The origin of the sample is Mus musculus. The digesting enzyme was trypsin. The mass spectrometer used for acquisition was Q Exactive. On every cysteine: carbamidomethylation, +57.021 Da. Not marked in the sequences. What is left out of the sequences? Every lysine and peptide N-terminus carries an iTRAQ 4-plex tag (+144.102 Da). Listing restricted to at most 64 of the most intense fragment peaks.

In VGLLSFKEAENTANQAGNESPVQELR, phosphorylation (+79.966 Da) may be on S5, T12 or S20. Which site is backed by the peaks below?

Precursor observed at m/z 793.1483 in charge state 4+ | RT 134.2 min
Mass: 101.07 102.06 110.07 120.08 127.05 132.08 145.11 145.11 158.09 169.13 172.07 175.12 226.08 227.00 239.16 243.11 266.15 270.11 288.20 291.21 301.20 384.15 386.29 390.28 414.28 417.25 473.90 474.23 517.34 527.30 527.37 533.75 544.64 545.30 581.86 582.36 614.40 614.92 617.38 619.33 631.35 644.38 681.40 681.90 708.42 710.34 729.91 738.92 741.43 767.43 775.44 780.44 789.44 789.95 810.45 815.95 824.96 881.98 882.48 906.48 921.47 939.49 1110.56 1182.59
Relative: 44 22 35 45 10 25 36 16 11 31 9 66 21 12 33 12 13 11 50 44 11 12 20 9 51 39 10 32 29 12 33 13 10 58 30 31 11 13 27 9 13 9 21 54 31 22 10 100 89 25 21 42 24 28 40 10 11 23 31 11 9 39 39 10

A modification at S20 accounts for b12^2 at 789.44, b13^2 at 824.96 and b14^2 at 881.98, whereas one at T12 does not. Evidence: b8^2 at 581.86, b10^2 at 681.90 and b11^2 at 738.92. Fits S20. Does not fit S5. The site is S20, and the peptide is written VGLLSFKEAENTANQAGNES[+79.9663]PVQELR.

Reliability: 0.99
Fragment matches: immonium Q at 101.07 | immonium E at 102.06 | immonium F at 120.08 | whole tag at 145.11 | y1-NH3 at 158.09 | int. GN at 172.07 | y1 at 175.12 | int. NQ at 243.11 | y2 at 288.20 | b2 at 301.20 | a3 at 386.29 | b3 at 414.28 | y3 at 417.25 | b7^2 at 517.34 | y4-H2O at 527.30 | b4 at 527.37 | y4 at 545.30 | b8^2 at 581.86 | b8^2 iso1 at 582.36 | b5 at 614.40 | b9^2 at 617.38 | y5 at 644.38 | b10^2 at 681.90 | b11-H2O^2 at 729.91 | b11^2 at 738.92 | y6 at 741.43 | b12-H2O^2 at 780.44 | b12^2 at 789.44 | b12^2 iso1 at 789.95 | y7-H3PO4 at 810.45 | b13-H2O^2 at 815.95 | b13^2 at 824.96 | b14^2 at 881.98 | b14^2 iso1 at 882.48 | y8-H3PO4 at 939.49 | y10-H3PO4 at 1110.56